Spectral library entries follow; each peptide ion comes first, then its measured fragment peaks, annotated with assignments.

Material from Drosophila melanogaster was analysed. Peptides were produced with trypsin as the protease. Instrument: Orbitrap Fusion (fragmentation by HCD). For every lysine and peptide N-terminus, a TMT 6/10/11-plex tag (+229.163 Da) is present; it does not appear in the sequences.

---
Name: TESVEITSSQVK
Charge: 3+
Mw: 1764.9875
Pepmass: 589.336
mz: [161.092, 171.077, 175.072, 183.113, 189.087, 197.129, 215.139, 216.098, 230.170, 293.200, 308.161, 326.171, 331.218, 376.276, 388.206, 460.261, 475.344, 486.266, 495.272, 519.298, 529.283, 547.293, 586.377, 603.404, 618.367, 628.351, 646.362, 673.408, 690.436, 741.447, 747.410, 774.402, 775.405, 777.468, 842.493, 860.496, 878.516, 888.490, 971.527, 989.538]
intensity: [0.02, 0.04, 0.02, 0.03, 0.03, 0.04, 0.04, 0.05, 0.11, 0.04, 0.02, 0.03, 0.03, 0.57, 0.02, 0.08, 0.46, 0.02, 0.05, 0.02, 0.06, 0.25, 0.10, 0.14, 0.09, 0.05, 0.35, 0.02, 0.15, 0.03, 0.10, 0.02, 1.00, 0.14, 0.02, 0.03, 0.07, 0.17, 0.03, 0.04]
ion: ["internal TS-CO", "internal TS-H2O", "internal SS", null, "internal TS", "internal IT-H2O", "internal IT", "internal SQ", "cleaved tag", null, null, null, "b1", "y1", null, "b2", "y2", null, null, "a3", "b3-H2O", "b3", "y3-NH3", "y3", "a4", "b4-H2O", "b4", "y4-NH3", "y4", null, "a5", null, "b5", "y5", null, "a6", "y6", "b6", "b7-H2O", "b7"]
Assignment confidence: 99%

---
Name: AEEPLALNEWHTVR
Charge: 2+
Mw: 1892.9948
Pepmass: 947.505
mz: [159.092, 175.119, 230.170, 239.114, 273.212, 301.207, 324.145, 375.235, 376.275, 402.254, 430.249, 495.266, 512.293, 531.297, 559.292, 656.345, 698.372, 741.434, 769.428, 773.471, 830.409, 840.466, 887.514, 938.996, 941.458, 953.550, 1054.542, 1067.592, 1072.591, 1125.578, 1196.635, 1335.715, 1382.715, 1464.757, 1593.801, 1594.801, 1719.852, 1735.874, 1736.873, 1738.879]
intensity: [0.13, 0.36, 1.00, 0.14, 0.32, 0.42, 0.15, 0.11, 0.27, 0.31, 0.83, 0.13, 0.15, 0.54, 0.86, 0.18, 0.46, 0.16, 0.34, 0.53, 0.10, 0.46, 0.18, 0.15, 0.17, 0.17, 0.14, 0.15, 0.13, 0.19, 0.32, 0.83, 0.10, 0.18, 0.12, 0.15, 0.09, 0.14, 0.33, 0.28]
ion: ["imm. W", "y1", "cleaved tag", "internal HT", "a1", "b1", "internal WH", "y3", null, "a2", "b2", "y4-NH3", "y4", "a3", "b3", "b4", "y5", "a5", "b5", null, null, "b6", null, "precursor-NH3 2+", "y7", "b7", "y8", "b8", null, "y9", "b9", "y11", "b10", "y12", "y13", "y13 M+1", null, null, null, null]
Assignment confidence: 99%

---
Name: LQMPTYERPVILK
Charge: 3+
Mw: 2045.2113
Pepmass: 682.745
mz: [120.081, 136.076, 159.092, 175.119, 230.170, 248.181, 315.259, 343.254, 376.275, 447.312, 471.312, 475.271, 489.359, 505.318, 588.428, 602.353, 602.444, 604.386, 624.834, 625.335, 664.356, 671.357, 685.408, 689.365, 692.719, 702.051, 702.438, 722.939, 723.441, 772.096, 787.438, 788.962, 798.565, 800.454, 802.417, 852.991, 886.508, 909.532, 945.051, 945.551]
intensity: [0.14, 0.21, 0.10, 0.10, 1.00, 0.24, 0.15, 0.23, 0.86, 0.10, 0.36, 0.14, 0.42, 0.32, 0.19, 0.23, 0.19, 0.10, 0.09, 0.13, 0.16, 0.10, 0.10, 0.10, 0.10, 0.20, 0.20, 0.09, 0.18, 0.10, 0.10, 0.11, 0.33, 0.13, 0.12, 0.13, 0.10, 0.11, 0.40, 0.58]
ion: [null, "imm. Y", null, null, "cleaved tag", null, "a1", "b1", "y1", null, "b2", null, "y2", null, null, "b3", "y3", null, "b8 2+", "b8 2+ M+1", "b9-H2O 2+", null, null, null, null, null, null, "y10 2+", null, null, null, null, "y5", "b5", null, null, null, null, null, null]
Assignment confidence: 99%

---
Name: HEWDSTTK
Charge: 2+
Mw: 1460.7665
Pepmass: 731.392
mz: [158.136, 173.150, 175.156, 176.160, 186.153, 188.160, 229.167, 230.170, 267.109, 339.234, 367.229, 376.276, 468.277, 477.324, 496.272, 578.372, 621.378, 647.393, 654.357, 665.404, 682.352, 699.379, 709.378, 722.387, 780.431, 797.379, 866.399, 884.411, 957.464, 966.511, 967.449, 985.459, 1077.545, 1086.507, 1095.553, 1104.518, 1232.613, 1286.633, 1303.650, 1304.649]
intensity: [0.03, 0.04, 0.05, 0.09, 0.04, 0.08, 0.03, 1.00, 0.03, 0.19, 0.40, 0.22, 0.10, 0.16, 0.39, 0.10, 0.03, 0.03, 0.06, 0.52, 0.10, 0.02, 0.04, 0.05, 0.19, 0.40, 0.03, 0.06, 0.02, 0.26, 0.03, 0.04, 0.04, 0.02, 0.21, 0.04, 0.10, 0.04, 0.10, 0.25]
ion: [null, null, null, null, null, null, null, "cleaved tag", null, "a1", "b1", "y1", "a2", "y2", "b2", "y3", null, "y4-H2O", "a3", "y4", "b3", null, null, "precursor-H2O 2+", "y5", "b4", "b5-H2O", "b5", "a6", "y6", "b6-H2O", "b6", "y7-H2O", "b7", "y7", null, null, null, null, null]
Assignment confidence: 99%

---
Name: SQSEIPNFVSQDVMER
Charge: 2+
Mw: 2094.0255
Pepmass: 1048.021
mz: [175.119, 212.103, 230.170, 269.124, 287.135, 289.207, 317.202, 331.124, 359.171, 417.266, 418.175, 430.193, 435.202, 445.260, 458.240, 504.298, 532.293, 534.270, 633.340, 643.325, 649.297, 661.335, 746.424, 774.419, 777.356, 788.357, 864.388, 963.456, 985.515, 1039.015, 1039.511, 1110.524, 1132.583, 1224.567, 1231.652, 1304.596, 1321.619, 1434.704, 1650.779, 1937.906]
intensity: [0.20, 0.09, 0.24, 0.03, 0.04, 0.07, 0.16, 0.06, 0.13, 0.07, 0.05, 0.04, 0.06, 0.15, 0.06, 0.07, 0.16, 0.47, 0.31, 0.08, 0.05, 1.00, 0.17, 0.55, 0.03, 0.07, 0.10, 0.06, 0.09, 0.03, 0.07, 0.05, 0.07, 0.04, 0.04, 0.05, 0.53, 0.09, 0.05, 0.08]
ion: ["y1", "internal PN", "cleaved tag", null, "y2-NH3", "a1", "b1", "internal SQD", "internal PNF", "a2", "y3-NH3", "internal VSQD", "y3", "b2", "internal PNFV", "a3", "b3", "y4", "a4", "b4-H2O", "y5", "b4", "a5", "b5", "y6", null, "y7", "y8", "b7", "precursor-H2O 2+", "precursor-NH3 2+", "y9", "b8", "y10", "b9", "y11-NH3", "y11", "y12", "y14", null]
Assignment confidence: 99%